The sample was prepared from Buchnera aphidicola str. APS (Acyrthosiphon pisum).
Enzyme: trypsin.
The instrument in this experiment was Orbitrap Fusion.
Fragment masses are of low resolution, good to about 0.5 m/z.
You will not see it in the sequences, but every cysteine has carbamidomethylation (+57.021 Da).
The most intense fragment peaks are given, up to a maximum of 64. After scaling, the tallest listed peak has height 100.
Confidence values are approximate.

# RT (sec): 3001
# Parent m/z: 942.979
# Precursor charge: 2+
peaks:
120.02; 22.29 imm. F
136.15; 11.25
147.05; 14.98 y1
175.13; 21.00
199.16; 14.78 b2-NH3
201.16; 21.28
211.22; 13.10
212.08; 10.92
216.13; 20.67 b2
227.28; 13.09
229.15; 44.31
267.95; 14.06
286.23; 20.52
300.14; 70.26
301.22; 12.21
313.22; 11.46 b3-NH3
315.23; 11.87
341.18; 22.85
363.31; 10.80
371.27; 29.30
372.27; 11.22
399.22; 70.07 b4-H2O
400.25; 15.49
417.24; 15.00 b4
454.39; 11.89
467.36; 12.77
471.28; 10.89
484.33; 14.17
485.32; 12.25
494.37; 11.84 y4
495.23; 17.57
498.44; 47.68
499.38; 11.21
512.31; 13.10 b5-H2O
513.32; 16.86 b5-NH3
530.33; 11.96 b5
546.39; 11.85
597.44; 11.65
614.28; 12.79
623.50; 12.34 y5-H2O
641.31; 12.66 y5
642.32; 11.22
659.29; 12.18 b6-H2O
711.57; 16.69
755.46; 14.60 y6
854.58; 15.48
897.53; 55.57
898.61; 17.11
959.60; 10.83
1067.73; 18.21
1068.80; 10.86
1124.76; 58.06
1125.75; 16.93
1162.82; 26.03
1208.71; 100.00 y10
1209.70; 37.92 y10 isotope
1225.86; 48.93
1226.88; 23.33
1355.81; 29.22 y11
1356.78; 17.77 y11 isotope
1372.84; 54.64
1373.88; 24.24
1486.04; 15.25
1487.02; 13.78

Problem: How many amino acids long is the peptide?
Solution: 16 residues long.

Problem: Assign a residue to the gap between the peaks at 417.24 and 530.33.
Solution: The observed gap, 113.09, agrees with the residue mass of leucine or isoleucine (L/I), 113.08.

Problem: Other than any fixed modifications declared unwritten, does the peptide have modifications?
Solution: Negative.

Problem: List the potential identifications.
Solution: TNNSLFPNEINFSFIK
Probability: 99%

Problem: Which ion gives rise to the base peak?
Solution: The signal at m/z 1208.71 corresponds to y10, namely the last 10 residues (PNEINFSFIK), charge 1+.